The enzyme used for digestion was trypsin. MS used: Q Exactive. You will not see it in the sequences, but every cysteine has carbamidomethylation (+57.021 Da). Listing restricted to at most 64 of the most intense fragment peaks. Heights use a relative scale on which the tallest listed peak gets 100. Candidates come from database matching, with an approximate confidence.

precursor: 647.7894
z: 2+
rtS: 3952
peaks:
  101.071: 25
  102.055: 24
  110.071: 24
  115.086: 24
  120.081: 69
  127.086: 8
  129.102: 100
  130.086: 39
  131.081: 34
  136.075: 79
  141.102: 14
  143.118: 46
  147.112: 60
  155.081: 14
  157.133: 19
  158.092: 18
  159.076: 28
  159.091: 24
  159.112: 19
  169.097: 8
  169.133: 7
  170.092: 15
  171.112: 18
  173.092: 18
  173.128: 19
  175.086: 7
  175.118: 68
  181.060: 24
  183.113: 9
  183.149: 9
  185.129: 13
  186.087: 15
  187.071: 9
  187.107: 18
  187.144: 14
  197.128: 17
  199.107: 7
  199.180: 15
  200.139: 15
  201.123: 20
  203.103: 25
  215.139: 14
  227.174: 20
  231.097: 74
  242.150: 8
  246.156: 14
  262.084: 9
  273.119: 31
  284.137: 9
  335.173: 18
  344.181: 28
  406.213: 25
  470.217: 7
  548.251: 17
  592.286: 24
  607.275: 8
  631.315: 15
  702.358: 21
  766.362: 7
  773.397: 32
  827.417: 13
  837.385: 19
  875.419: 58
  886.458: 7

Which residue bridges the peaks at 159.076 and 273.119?
Spacing 114.043 -> asparagine (N), residue mass 114.043.

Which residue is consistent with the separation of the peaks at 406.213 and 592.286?
A residue mass of 186.079, that of tryptophan (W), matches the observed gap of 186.073.

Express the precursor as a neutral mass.
Neutral mass = 2 × (m/z − 1.00728) = 1293.564 Da.

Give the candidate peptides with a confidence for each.
SANM(+15.99)PWWAGMK - 0.99

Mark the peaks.
129.102 [y1-H2O], 147.112 [y1], 875.419 [y7], 130.086 [y1-NH3], 131.081 [a2], 273.119 [b3], 159.076 [b2], 406.213 [y4], 592.286 [y5], 159.091 [W immonium], 335.173 [y3], 470.217 [int(PWW)]

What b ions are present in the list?
b2 and b3.

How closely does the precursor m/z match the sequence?
The calculated m/z comes out at 647.7890, for an error of +0.6 ppm.

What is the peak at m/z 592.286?
The m/z 592.286 peak is y5, meaning the last 5 residues (WAGMK), charge 1+.